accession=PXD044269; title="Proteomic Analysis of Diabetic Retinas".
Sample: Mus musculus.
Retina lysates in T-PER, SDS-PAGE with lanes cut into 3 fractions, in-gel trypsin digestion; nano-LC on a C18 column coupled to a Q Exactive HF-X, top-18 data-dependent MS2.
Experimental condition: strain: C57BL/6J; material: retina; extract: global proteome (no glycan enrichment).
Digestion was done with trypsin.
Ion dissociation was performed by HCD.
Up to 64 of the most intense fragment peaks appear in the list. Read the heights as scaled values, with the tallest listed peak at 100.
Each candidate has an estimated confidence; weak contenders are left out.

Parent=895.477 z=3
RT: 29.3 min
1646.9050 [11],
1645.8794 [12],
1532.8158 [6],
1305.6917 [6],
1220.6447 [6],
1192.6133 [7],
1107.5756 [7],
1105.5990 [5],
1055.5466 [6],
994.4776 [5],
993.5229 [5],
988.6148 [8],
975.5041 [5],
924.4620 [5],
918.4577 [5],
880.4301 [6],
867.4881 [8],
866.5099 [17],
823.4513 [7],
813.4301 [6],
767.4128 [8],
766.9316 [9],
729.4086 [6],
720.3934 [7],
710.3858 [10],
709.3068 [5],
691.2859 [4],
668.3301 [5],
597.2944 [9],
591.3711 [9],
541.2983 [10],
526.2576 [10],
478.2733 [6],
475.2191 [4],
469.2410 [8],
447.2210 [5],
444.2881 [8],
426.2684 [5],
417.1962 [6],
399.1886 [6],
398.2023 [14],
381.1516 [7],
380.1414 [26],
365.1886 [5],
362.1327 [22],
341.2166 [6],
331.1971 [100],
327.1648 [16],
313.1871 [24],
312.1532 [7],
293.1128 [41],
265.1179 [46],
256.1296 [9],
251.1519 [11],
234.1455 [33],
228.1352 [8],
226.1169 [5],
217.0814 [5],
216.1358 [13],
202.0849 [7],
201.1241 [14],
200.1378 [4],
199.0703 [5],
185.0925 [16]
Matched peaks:
234.15 → y2 +SK
331.20 → y3 +P
444.29 → y4 +I
293.11 → b2 +YE
380.14 → b3 +S
709.31 → b6 +LTD
216.14 → y2-H2O
313.19 → y3-H2O
426.27 → y4-H2O
766.93 → y14-H2O²⁺
767.41 → y14-NH3²⁺
1646.91 → y15-NH3
362.13 → b3-H2O
475.22 → b4-H2O
691.29 → b6-H2O
265.12 → a2
185.09 → internal PS
199.07 → internal ES-H2O
200.14 → internal IN-CO
201.12 → internal SL
217.08 → internal ES
228.14 → internal IN
251.15 → internal LH
341.22 → internal INL
417.20 → internal SLTD
541.30 → internal PSKLD
Candidate peptides: {"YESLTDPSKLDSGKELHINLIPSK": "90%"}
Formula: C119H194N30O40
Intensity explained: 61%
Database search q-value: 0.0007
Protein's organism: Mus musculus
Observed mass: 2683.409 Da
Residues the ladder does not order: Y1-E2, L4-D6, P7-L20, S23-K24